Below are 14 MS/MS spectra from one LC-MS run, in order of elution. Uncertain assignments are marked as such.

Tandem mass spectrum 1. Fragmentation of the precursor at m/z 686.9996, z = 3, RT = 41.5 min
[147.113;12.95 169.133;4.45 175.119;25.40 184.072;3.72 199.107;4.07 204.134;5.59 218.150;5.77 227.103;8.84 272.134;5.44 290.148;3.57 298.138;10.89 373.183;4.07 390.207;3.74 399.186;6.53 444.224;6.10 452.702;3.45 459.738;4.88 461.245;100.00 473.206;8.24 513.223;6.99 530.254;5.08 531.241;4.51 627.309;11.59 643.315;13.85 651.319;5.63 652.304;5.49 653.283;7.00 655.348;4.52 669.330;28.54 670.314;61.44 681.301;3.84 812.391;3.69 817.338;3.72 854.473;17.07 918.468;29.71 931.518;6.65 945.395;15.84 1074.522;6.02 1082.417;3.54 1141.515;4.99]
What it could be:
1. [Carbamidomethyl]-SGQSEDRQPVPGQQM[Oxidation]TLK [very low, 25%]
2. [Carbamidomethyl]-SGQSEDRQPVP[Oxidation]GQQMTLK [very low, 5%]
Localization is not certain.
Ions assigned for the first candidate:
  147.113 y1
  184.072 b2-18
  459.738 y8^2
  473.206 b8^2
  513.223 b9-17^2
  817.338 b7
  854.473 y8-64
  918.468 y8
  945.395 b8
  1141.515 b10

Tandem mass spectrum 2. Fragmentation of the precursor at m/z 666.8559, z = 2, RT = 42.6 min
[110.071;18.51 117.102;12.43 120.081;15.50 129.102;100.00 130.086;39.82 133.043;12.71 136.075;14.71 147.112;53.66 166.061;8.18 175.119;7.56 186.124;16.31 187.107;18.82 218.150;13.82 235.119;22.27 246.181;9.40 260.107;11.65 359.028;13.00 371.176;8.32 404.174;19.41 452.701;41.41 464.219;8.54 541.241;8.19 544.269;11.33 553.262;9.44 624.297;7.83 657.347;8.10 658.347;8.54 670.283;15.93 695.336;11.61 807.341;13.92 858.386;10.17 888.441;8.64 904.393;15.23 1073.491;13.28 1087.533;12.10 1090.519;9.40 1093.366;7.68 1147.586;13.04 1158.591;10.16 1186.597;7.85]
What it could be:
1. GKWERPFE[Carbamidomethyl]VK [very low, 35%]
Ions assigned:
  120.081 F immonium
  129.102 y1-18
  130.086 y1-17
  147.112 y1
  186.124 b2
  246.181 y2
  544.269 b8^2
  657.347 b5
  658.347 parent-17^2
  1087.533 b8
  1147.586 y8
  1186.597 b9

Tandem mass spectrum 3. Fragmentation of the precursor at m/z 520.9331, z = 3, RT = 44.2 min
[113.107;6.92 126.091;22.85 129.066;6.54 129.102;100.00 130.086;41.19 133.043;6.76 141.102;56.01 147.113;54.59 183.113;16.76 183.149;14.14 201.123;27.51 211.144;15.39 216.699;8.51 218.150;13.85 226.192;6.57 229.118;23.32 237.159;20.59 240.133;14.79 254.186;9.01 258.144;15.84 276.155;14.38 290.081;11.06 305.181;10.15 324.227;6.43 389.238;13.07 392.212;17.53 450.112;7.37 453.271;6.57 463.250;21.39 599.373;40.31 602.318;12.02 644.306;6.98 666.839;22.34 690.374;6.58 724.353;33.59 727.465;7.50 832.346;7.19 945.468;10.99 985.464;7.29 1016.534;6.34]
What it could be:
1. LDELRDEGK[Acetyl]ASSAK [high, 90%]
Mods: acetylation on K9
Intensity explained: 54%
Bonds covered: 9 of 13
Protein: Albumin (ALB, P02768)
Position in protein: 206-219
Ions assigned:
  126.091 K(ac)-17 immonium
  129.102 y1-18
  130.086 y1-17
  147.113 y1
  201.123 a2
  218.150 y2
  229.118 b2
  305.181 y3
  392.212 y4
  463.250 y5
  602.318 y11^2
  666.839 y12^2
  690.374 y7
  724.353 y13^2

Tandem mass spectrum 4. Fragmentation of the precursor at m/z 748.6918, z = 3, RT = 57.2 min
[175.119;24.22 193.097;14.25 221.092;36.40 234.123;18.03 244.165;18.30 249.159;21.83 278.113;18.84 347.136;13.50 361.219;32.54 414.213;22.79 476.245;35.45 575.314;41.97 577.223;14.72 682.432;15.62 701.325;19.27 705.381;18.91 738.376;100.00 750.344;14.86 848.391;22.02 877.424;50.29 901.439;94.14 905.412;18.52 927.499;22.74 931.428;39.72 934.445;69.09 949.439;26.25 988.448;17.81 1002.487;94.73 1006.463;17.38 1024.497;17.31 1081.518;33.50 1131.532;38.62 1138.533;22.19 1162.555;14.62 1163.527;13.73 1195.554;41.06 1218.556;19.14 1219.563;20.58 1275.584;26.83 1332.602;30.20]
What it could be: unidentified

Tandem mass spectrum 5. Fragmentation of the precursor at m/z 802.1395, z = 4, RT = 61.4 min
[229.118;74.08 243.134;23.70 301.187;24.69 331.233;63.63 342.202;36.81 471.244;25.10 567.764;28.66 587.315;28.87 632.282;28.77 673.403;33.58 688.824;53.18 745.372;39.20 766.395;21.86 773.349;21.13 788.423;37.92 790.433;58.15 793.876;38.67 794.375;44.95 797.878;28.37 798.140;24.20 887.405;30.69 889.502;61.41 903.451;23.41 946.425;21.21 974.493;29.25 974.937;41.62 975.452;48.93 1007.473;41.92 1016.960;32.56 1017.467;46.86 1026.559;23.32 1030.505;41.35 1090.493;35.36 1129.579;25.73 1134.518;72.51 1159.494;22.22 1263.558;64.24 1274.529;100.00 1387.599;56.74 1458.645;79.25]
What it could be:
1. GKWERPFEVK[Carbamidomethyl]DTEEEDFHVDQVTTVK [very low, 5%]
2. GKWERPFEVKD[Carbamidomethyl]TEEEDFHVDQVTTVK [very low, 5%]
3. GKWERPFEVKDTEEED[Carbamidomethyl]FHVDQVTTVK [very low, 5%]
4. GKWERPFEVKDTE[Carbamidomethyl]EEDFHVDQVTTVK [very low, 5%]
Localization is not certain.
Ions assigned for the first candidate:
  587.315 y10^2
  790.433 y7
  797.878 parent-17^4
  889.502 y8
  946.425 y16^2
  1007.473 y24^3
  1016.960 b16^2
  1017.467 b16^2 isotope
  1026.559 y9
  1030.505 b8
  1090.493 b17^2
  1129.579 b9

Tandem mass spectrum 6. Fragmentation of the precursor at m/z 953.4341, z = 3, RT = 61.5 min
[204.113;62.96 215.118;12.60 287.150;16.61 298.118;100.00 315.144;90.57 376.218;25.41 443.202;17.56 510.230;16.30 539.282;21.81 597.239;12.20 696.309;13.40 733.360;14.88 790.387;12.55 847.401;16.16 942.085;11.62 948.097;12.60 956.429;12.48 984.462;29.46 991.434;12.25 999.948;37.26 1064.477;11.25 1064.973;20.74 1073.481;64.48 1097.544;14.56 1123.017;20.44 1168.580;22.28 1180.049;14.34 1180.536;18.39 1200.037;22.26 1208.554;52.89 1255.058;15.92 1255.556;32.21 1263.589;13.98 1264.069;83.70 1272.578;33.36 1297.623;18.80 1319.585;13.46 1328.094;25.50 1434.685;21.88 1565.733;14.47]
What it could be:
1. WQQGNVFSC[Carbamidomethyl]SVMHEALHNH[Carbamidomethyl]YTQK [moderate, 70%]
2. WQQGNVFSC[Carbamidomethyl]SVMHEALH[Carbamidomethyl]NHYTQK [very low, 5%]
Localization is not certain.
Ions assigned for the first candidate:
  287.150 a2
  298.118 b2-17
  315.144 b2
  376.218 y3
  443.202 b3
  539.282 y4
  597.239 b5-17
  696.309 b6-17
  733.360 y5
  847.401 y6
  956.429 y15^2
  984.462 y7
  991.434 y16-17^2
  999.948 y16^2
  1064.477 y17-18^2
  1064.973 y17-17^2
  1073.481 y17^2
  1097.544 y8
  1123.017 y18^2
  1168.580 y9
  1200.037 y20-17^2
  1208.554 y20^2
  1264.069 y21-17^2
  1272.578 y21^2
  1297.623 y10
  1328.094 y22-17^2
  1434.685 y11
  1565.733 y12

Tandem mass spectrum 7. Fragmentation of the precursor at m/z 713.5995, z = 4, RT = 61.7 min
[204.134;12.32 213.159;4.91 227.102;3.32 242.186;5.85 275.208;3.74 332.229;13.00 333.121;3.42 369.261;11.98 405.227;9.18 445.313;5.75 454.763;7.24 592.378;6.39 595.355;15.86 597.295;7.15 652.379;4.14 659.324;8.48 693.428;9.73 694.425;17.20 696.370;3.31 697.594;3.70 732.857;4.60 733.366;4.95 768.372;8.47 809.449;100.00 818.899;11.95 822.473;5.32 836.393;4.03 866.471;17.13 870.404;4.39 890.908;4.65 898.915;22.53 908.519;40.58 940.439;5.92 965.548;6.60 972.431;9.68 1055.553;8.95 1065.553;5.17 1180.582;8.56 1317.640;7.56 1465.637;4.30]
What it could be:
1. LVRPEVDVM[Oxidation]C[Carbamidomethyl]TAFHDNEETFLK[Carbamidomethyl]K [low, 40%]
2. LVRPEVDVM[Oxidation]C[Carbamidomethyl]TAFHDNEETFLKK[Carbamidomethyl] [very low, 35%]
Localization is not certain.
Ions assigned for the first candidate:
  213.159 b2
  227.102 int(PE)
  332.229 y2
  333.121 int(C[Carbamidomethyl]TA)
  369.261 b3
  405.227 b7^2
  445.313 y3
  454.763 b8^2
  592.378 y4
  595.355 b5
  659.324 y10^2
  693.428 y5
  694.425 b6
  697.594 parent-64^4
  732.857 y11^2
  733.366 y11^2 isotope
  768.372 y12^2
  809.449 b7
  818.899 y13^2
  822.473 y6
  836.393 b14^2
  898.915 y14^2
  908.519 b8
  940.439 y15-64^2
  972.431 y15^2
  1055.553 b9
  1065.553 y8
  1180.582 y9
  1317.640 y10

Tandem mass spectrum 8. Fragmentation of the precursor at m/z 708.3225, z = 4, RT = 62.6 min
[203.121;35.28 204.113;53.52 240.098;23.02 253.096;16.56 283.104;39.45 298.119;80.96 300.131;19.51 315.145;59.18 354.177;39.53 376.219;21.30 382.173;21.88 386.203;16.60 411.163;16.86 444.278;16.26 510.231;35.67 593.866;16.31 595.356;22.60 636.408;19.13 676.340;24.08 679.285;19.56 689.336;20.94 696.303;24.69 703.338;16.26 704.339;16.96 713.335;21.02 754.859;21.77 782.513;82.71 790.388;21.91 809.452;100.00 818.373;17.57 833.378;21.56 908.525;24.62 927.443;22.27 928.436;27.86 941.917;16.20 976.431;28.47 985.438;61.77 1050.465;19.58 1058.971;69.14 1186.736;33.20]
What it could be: unknown

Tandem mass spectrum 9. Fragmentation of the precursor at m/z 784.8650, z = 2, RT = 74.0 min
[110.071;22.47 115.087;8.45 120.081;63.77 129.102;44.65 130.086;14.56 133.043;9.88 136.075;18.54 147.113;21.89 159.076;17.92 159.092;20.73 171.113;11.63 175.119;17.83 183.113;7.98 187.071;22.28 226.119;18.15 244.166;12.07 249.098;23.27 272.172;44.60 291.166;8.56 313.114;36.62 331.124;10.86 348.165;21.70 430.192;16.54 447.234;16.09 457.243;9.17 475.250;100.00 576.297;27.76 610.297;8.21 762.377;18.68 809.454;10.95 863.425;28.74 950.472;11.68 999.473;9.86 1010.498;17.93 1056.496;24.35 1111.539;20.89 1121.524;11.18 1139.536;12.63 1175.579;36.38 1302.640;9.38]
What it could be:
1. DASGVT[Formyl]FTWTPSSGK [high, 90%]
Mods: formylation on T6
Intensity explained: 58%
Bonds covered: 10 of 14
Protein: Immunoglobulin heavy constant alpha 1 (IGHA1, P01876)
Position in protein: 154-168
Ions assigned:
  120.081 F immonium
  129.102 y1-18
  130.086 y1-17
  147.113 y1
  159.076 a2
  159.092 W immonium
  187.071 b2
  291.166 y3
  313.114 b4-18
  331.124 b4
  430.192 b5
  457.243 y5-18
  475.250 y5
  576.297 y6
  762.377 y7
  863.425 y8
  1010.498 y9
  1121.524 y10-18
  1139.536 y10

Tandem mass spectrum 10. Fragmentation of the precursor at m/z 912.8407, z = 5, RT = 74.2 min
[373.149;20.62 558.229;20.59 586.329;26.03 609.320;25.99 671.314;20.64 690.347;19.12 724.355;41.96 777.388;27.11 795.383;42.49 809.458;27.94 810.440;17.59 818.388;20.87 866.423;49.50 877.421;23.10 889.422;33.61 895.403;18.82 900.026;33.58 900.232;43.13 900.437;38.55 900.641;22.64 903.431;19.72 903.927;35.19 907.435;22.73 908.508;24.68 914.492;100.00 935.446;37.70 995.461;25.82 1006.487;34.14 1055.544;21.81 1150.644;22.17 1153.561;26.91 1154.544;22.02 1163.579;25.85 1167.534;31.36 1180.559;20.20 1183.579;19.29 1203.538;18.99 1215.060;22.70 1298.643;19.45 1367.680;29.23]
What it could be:
1. LKEC[Carbamidomethyl]C[Carbamidomethyl]EK[Trimethyl]PLLEKSHC[Carbamidomethyl]IAEVENDEM[Oxidation]PADLPSLAADFVESK [very low, 15%]
2. LK[Trimethyl]EC[Carbamidomethyl]C[Carbamidomethyl]EKPLLEKSHC[Carbamidomethyl]IAEVENDEM[Oxidation]PADLPSLAADFVESK [very low, 15%]
3. LKEC[Carbamidomethyl]C[Carbamidomethyl]EKPLLEK[Trimethyl]SHC[Carbamidomethyl]IAEVENDEM[Oxidation]PADLPSLAADFVESK [very low, 5%]
Localization is not certain.
Ions assigned for the first candidate:
  609.320 y5
  724.355 y6
  777.388 y7-18
  795.383 y7
  866.423 y8
  1163.579 y11
  1183.579 b9-17

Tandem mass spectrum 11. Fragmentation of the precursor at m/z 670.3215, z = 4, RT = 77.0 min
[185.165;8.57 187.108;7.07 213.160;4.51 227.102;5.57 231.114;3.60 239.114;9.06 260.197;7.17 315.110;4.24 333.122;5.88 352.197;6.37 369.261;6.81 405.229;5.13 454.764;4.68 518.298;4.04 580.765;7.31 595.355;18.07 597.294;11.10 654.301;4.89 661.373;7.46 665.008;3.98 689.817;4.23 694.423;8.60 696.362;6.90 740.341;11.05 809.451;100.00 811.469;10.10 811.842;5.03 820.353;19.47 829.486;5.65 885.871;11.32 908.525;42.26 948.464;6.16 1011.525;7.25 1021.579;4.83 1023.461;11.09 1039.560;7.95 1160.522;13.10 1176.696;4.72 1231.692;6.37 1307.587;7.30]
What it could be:
1. LVRPEVDVMC[Carbamidomethyl]TAFHDNEET[Formyl]FLK [high, 85%]
Mods: carbamidomethylation on C10 and formylation on T19
Intensity explained: 77%
Bonds covered: 13 of 21
Protein: Albumin (ALB, P02768)
Position in protein: 139-160
Ions assigned:
  185.165 a2
  213.160 b2
  227.102 int(PE)
  231.114 int(VM)
  260.197 y2
  315.110 int(C[Carbamidomethyl]TA-18)
  333.122 int(C[Carbamidomethyl]TA)
  369.261 b3
  405.229 b7^2
  454.764 b8^2
  518.298 y4-18
  580.765 y9^2
  595.355 b5
  654.301 y10^2
  689.817 y11^2
  694.423 b6
  740.341 y12^2
  809.451 b7
  811.842 y13-17^2
  820.353 y13^2
  885.871 y14^2
  908.525 b8
  1023.461 y8
  1039.560 b9
  1160.522 y9
  1307.587 y10

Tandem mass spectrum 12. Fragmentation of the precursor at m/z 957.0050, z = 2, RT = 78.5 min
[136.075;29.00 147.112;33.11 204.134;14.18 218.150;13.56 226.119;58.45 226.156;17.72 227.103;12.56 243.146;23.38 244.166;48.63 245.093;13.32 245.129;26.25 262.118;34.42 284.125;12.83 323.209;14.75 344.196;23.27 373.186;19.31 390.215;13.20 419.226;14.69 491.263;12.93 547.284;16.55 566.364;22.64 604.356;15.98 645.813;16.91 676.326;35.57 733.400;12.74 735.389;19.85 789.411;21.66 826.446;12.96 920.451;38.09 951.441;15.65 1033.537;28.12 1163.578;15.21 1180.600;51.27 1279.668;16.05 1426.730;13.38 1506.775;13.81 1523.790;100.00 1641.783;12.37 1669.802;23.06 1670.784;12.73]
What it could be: not identified

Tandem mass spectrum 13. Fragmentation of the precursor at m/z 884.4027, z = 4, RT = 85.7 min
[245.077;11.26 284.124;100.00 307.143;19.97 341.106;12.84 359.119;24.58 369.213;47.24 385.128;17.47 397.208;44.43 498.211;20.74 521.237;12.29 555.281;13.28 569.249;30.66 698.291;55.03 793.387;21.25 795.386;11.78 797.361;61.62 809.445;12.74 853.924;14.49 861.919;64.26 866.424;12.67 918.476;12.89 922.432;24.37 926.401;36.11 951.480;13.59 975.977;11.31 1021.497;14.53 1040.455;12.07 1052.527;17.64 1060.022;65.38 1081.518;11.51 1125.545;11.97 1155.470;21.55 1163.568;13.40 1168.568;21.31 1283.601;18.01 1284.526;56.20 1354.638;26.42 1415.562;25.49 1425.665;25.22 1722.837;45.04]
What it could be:
1. SHC[Carbamidomethyl]IAEVENDEMPADLPSLAADFVESK[Carboxymethyl]DVC[Carbamidomethyl]K [very low, 30%]
Ions assigned:
  284.124 int(PAD)
  307.143 y2
  341.106 int(END-18)
  359.119 int(END)
  369.213 int(PSLA)
  385.128 b3
  397.208 int(PADL)
  498.211 b4
  521.237 y4
  569.249 b5
  698.291 b6
  797.361 b7
  926.401 b8
  1040.455 b9
  1155.470 b10
  1284.526 b11
  1415.562 b12

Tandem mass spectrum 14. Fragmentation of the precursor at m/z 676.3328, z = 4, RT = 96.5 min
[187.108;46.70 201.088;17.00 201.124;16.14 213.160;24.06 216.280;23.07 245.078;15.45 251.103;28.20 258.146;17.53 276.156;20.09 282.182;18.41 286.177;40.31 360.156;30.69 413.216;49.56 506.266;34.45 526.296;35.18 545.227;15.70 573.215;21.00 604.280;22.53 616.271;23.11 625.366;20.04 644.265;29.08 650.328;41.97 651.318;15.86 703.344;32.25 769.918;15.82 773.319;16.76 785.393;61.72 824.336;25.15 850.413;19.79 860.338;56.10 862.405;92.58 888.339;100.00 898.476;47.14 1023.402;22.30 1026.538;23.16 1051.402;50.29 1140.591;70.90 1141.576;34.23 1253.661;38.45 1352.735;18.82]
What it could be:
1. [Formyl]-RMPC[Carbamidomethyl]AEDYLSVVLNQLC[Carbamidomethyl]VLHEK [low, 50%]
2. RMPC[Carbamidomethyl]AEDYLS[Formyl]VVLNQLC[Carbamidomethyl]VLHEK [very low, 10%]
Localization is not certain.
Ions assigned for the first candidate:
  187.108 int(SV)
  201.088 int(AE)
  201.124 int(LS)
  213.160 int(VL)
  245.078 int(ED)
  258.146 y2-18
  276.156 y2
  286.177 int(SVV)
  413.216 y3
  526.296 y4
  616.271 a5
  625.366 y5
  644.265 b5
  769.918 y13^2
  773.319 b6
  785.393 y6
  860.338 a7
  888.339 b7
  898.476 y7
  1023.402 a8
  1026.538 y8
  1051.402 b8
  1140.591 y9
  1253.661 y10
  1352.735 y11

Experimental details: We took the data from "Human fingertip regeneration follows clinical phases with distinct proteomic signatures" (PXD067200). This sample is of Homo sapiens origin. Human fingertip amputations were treated with a silicone finger cap with a reservoir from which wound fluid was collected at regular intervals during regeneration. Wound fluid proteomes were profiled by gel-based LC-MS/MS to characterize four clinically defined regeneration phases (coagulation, hypergranulation, proliferation, epithelialization). Each wound fluid sample was separated on a gel and cut into several regions that were measured separately. Sample conditions: material: wound fluid; clinical group: fingertip amputation wound; treatment: silicone finger cap. Proteolysis: trypsin. Mass spectrometer: Q Exactive HF.